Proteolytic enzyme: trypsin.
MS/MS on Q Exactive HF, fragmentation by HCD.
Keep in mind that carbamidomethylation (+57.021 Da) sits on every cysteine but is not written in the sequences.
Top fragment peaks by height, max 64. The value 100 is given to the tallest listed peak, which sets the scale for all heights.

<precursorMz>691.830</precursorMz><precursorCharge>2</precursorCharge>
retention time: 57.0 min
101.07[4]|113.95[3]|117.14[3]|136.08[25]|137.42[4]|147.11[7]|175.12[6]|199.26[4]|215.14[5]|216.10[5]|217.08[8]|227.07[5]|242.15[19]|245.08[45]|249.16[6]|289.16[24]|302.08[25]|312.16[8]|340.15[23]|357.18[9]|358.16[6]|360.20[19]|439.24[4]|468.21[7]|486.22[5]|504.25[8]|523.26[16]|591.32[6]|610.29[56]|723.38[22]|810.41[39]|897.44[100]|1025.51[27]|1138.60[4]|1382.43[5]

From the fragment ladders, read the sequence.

A precursor at m/z 691.830 with charge 2+ means a neutral mass of 1381.645 Da.

y ions read from the C-terminal end; the starting point is water plus a proton (19.018):
y1 175.12: +156.10 = R
y ion 289.16: +114.04 = a mass that would fit N, or G + G
y ion 360.20: +71.04 = A
y ion 523.26: +163.06 = Y
y ion 610.29: +87.03 = S
y ion 723.38: +113.09 = L/I
y ion 810.41: +87.03 = S
y ion 897.44: +87.03 = S
y ion 1025.51: +128.07 = Q
y ion 1138.60: +113.09 = L/I
From the last y ion to the whole peptide (MH+): 244.05 = a mass that would fit D + E

The b series is read from the N-terminus and starts from a proton (1.007):
b2 245.08: +244.07 = a mass that would fit D + E, or M(+15.99) + P
b3 358.16: +113.08 = L/I
b4 486.22: +128.06 = Q

That gives (244.07 Da)LQSSLSYA(114.04 Da)R; these steps do not settle the rest. L = Leu or Ile.

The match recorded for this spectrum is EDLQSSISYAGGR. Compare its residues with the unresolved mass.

- ED: calculated 244.070, observed 244.07
- GG: calculated 114.043, observed 114.04
Whole peptide: calculated 1381.647 Da, measured 1381.645.

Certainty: 99%
Peaks accounted for: 101.07 immonium Q; 136.08 immonium Y; 175.12 y1; 216.10 int. QS; 217.08 a2; 227.07 b2-H2O; 242.15 int. LQ; 245.08 b2; 289.16 y3; 340.15 b3-H2O; 357.18 int. DLQ; 358.16 b3; 360.20 y4; 468.21 b4-H2O; 486.22 b4; 504.25 y10-H2O^2; 523.26 y5; 610.29 y6; 723.38 y7; 810.41 y8; 897.44 y9; 1025.51 y10; 1138.60 y11